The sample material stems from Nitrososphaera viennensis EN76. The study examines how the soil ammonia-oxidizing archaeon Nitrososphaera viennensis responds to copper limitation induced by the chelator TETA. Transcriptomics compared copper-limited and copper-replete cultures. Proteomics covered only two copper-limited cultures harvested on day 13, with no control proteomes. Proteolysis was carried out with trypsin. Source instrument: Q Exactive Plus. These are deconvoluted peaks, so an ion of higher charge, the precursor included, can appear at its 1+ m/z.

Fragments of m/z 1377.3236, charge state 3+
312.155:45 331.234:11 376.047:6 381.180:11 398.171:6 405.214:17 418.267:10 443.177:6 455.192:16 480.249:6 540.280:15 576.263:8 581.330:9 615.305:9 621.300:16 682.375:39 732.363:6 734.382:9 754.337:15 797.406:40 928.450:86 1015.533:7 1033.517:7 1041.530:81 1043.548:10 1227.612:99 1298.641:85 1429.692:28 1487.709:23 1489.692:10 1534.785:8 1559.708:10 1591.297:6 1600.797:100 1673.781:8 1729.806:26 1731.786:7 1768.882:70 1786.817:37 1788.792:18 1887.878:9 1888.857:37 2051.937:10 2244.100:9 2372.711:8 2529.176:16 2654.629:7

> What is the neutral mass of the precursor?
4128.949 Da, the result of (m/z minus 1.00728) times 3.

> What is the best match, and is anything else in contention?
YAYGIADIIGPHTDIPAPDVYTGGNEMAWIMDTYSALK, 0.99

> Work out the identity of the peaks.
y3 = 331.234, y4 = 418.267, y5 = 581.330, y6 = 682.375, y7 = 797.406, y8 = 928.450, y9 = 1041.530, y10 = 1227.612, y11 = 1298.641, y12 = 1429.692, y15 = 1729.806, y16 = 1786.817, y17 = 1887.878, b3 = 398.171, b4 = 455.192, b7 = 754.337, b14 = 1487.709, b15 = 1600.797, b17 = 1768.882, y27-H2O²⁺ = 1489.692, b6-H2O = 621.300, int(PDV) = 312.155, int(PAPD) = 381.180, int(AYGI) = 405.214, int(PAPDV) = 480.249, int(PDVYT) = 576.263